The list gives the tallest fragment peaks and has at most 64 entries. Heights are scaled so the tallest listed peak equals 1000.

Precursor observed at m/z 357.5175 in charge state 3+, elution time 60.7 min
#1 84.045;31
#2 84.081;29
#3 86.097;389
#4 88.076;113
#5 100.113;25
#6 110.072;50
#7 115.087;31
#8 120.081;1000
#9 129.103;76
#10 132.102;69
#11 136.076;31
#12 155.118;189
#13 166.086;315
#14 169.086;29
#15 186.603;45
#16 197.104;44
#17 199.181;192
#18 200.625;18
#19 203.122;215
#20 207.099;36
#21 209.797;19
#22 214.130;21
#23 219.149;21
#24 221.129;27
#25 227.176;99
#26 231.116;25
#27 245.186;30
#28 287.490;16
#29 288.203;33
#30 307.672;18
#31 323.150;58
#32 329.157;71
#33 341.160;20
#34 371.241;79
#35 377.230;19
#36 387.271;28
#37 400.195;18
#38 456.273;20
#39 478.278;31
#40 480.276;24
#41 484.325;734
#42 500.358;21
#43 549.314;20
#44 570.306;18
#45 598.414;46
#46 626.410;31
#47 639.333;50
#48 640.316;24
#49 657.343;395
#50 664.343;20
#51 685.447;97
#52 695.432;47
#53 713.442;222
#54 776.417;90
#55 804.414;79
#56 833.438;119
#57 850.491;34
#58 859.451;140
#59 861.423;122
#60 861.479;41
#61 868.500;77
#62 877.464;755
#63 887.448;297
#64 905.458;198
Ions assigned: y1 +F = 166.086, y4 +RFT = 570.306, b2 +GR = 214.130, b3 +D = 329.157, b4 +A = 400.195, b6 +TR = 657.343, b7 +F = 804.414, b8 +T = 905.458, b2-17 = 197.104, b6-18 = 639.333, b6-17 = 640.316, b8-18 = 887.448, a7 = 776.417, a8 = 877.464, F immonium = 120.081
Call: GRDATRFTF (99%)
Modified residues: none | Molecular formula: C47H71N15O14 | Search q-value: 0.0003 | Protein: Docking protein 4 (DOK4, Q8TEW6) | Stretches of unproven order: G1-R2

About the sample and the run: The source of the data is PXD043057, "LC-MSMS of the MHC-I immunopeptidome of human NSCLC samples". The sample was taken from Homo sapiens. Prep note: protease digestion skipped. Instrument = orbitrap.